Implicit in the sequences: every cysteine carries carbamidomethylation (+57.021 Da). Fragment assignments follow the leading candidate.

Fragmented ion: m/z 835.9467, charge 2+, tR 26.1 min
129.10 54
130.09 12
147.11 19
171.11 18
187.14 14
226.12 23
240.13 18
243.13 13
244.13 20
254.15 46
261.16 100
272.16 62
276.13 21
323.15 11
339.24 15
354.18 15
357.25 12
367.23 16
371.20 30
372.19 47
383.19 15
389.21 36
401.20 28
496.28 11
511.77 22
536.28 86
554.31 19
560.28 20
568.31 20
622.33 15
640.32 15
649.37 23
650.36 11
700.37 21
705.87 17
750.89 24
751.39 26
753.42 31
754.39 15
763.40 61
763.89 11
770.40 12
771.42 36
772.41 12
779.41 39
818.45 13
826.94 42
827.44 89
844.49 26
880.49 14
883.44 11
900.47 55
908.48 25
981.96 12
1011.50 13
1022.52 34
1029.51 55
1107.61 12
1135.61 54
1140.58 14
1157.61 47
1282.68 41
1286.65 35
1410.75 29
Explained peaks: 129.10 (y1-H2O); 130.09 (y1-NH3); 147.11 (y1); 171.11 (b2); 243.13 (internal LE); 244.13 (y2-NH3); 254.15 (b3-H2O); 261.16 (y2); 272.16 (b3); 276.13 (internal FQ); 367.23 (b4-H2O); 371.20 (y3-H2O); 372.19 (y3-NH3); 389.21 (y3); 401.20 (internal GTLE); 496.28 (b5-H2O); 511.77 (b9++); 536.28 (y4); 568.31 (b10++); 649.37 (y5); 700.37 (y11++); 705.87 (b12++); 750.89 (y12++); 751.39 (y12++ M+1); 753.42 (b7-H2O); 754.39 (b7-NH3); 770.40 (y13-H2O++); 771.42 (b7); 779.41 (y13++); 826.94 (parent-H2O++); 827.44 (parent-NH3++); 880.49 (a8); 883.44 (y7-NH3); 900.47 (y7); 908.48 (b8); 1011.50 (y8-H2O); 1022.52 (b9); 1029.51 (y8); 1135.61 (b10); 1140.58 (y9-NH3); 1157.61 (y9); 1282.68 (b11); 1286.65 (y10); 1410.75 (b12)
Best hit: IGTLEKEHNIFQNK
Confidence in the match: 99%
Elemental formula: C74H119N21O23
Mass error: +0.0 ppm
Matched intensity: 81%
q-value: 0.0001
Organism: Mus musculus
Measured neutral mass: 1669.879 Da
Residues the ladder does not order: none

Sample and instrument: The sample derives from Mus musculus. Conditions of this sample: strain: B16F10; material: cells; genotype: stable expression of TurboID-MFN2; extract: streptavidin pull-down of biotinylated proteins. The peptides come from proteins digested with trypsin. Mass spectrometer Q Exactive, fragmentation HCD.